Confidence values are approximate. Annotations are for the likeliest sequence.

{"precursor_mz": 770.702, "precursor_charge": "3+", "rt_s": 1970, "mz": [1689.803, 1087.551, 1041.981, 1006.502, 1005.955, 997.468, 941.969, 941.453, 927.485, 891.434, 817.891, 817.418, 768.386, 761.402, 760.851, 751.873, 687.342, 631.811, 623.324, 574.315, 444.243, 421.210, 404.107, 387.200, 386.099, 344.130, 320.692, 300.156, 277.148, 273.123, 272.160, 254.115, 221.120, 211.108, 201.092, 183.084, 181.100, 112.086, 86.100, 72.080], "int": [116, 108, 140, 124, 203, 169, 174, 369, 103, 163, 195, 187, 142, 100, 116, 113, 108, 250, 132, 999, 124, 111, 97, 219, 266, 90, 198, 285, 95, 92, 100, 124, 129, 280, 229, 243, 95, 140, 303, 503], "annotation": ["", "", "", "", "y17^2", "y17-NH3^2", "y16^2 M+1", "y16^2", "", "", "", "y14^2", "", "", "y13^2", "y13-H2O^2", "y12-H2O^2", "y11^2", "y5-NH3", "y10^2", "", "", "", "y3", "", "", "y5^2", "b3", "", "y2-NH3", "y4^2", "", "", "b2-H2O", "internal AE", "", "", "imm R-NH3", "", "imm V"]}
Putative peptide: (ac)-SVAETFIEEDGFGFVPRPDR (fairly confident, 90%)
PTMs: acetylation on the N-terminus; Molecular formula: C104H152N26O34; Calculated mass: 2309.0964 Da; Taxon: Apis mellifera; Stretches of unproven order: S1-A3, T5-F6, G11-V15, P18-R20

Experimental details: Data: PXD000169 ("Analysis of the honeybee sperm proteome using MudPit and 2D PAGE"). Organism of origin: Apis mellifera. Experimental condition: material: sperm; time: adult male, 2-3 weeks after emergence; method: MudPIT, strong cation exchange then C18, Agilent QTOF. Proteins were cut into peptides with trypsin.